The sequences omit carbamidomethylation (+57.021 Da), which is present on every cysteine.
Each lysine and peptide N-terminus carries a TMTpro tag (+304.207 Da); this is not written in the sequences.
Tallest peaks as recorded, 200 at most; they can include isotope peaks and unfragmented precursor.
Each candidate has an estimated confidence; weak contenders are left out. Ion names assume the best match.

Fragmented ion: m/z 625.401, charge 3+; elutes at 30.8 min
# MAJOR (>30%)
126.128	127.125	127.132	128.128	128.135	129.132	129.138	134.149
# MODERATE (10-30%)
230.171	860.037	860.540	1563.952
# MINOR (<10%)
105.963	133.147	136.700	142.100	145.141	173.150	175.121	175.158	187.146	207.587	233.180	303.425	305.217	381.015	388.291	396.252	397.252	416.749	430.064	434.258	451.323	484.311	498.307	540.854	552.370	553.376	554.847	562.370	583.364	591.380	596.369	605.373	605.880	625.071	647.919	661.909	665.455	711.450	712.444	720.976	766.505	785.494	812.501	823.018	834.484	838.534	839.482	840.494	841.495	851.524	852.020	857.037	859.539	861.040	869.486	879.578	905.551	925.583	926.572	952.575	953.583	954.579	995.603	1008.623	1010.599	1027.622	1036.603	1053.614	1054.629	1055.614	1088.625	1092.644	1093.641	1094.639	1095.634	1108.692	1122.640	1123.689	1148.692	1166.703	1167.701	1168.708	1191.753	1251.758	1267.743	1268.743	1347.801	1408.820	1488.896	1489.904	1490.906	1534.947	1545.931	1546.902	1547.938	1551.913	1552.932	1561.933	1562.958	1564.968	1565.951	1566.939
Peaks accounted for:
m/z 451.323: y1 +K
m/z 552.370: y2 +T
m/z 665.455: y3 +I
m/z 766.505: y4 +T
m/z 879.578: y5 +I
m/z 1008.623: y6 +E
m/z 720.976: y7²⁺ +K
m/z 434.258: b1 +E
m/z 995.603: b3 +KE
m/z 498.307: b3²⁺
m/z 1108.692: b4 +I
m/z 554.847: b4²⁺
m/z 605.373: b5²⁺ +T
m/z 661.909: b6²⁺ +I
m/z 712.444: b7²⁺ +T
m/z 596.369: b5-H2O²⁺
m/z 305.217: intact tag
m/z 126.128: tag reporter
m/z 127.125: tag reporter
m/z 127.132: tag reporter
m/z 128.128: tag reporter
m/z 128.135: tag reporter
m/z 129.132: tag reporter
m/z 129.138: tag reporter
m/z 133.147: tag reporter
m/z 134.149: tag reporter
m/z 553.376: y2 13C
m/z 605.880: b5²⁺ 13C
Possible peptides:
  EKEITITK (0.99)
PTMs: only the fixed ones
Molecular formula: C66[13C]21H151N13[15N]6O24
Explained intensity: 77%
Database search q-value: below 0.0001
Protein: Sodium/calcium exchanger 2 (Slc8a2, Q8K596)
Location: 104-111
Species: Mus musculus
Order taken from the database: none

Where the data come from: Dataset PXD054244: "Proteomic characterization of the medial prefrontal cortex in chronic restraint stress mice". Biological source: Mus musculus. Chronic restraint stress was used to model depression in mice, and proteins of the medial prefrontal cortex were compared between stressed and control mice by TMT-labelled quantitative proteomics. Differential proteins were analysed for functional enrichment, pointing to synaptic function, autophagy and Wnt2b/beta-catenin signalling. Conditions of this sample: material: medial prefrontal cortex. Proteolysis: trypsin. The experiment used Orbitrap Fusion Lumos as its mass spectrometer.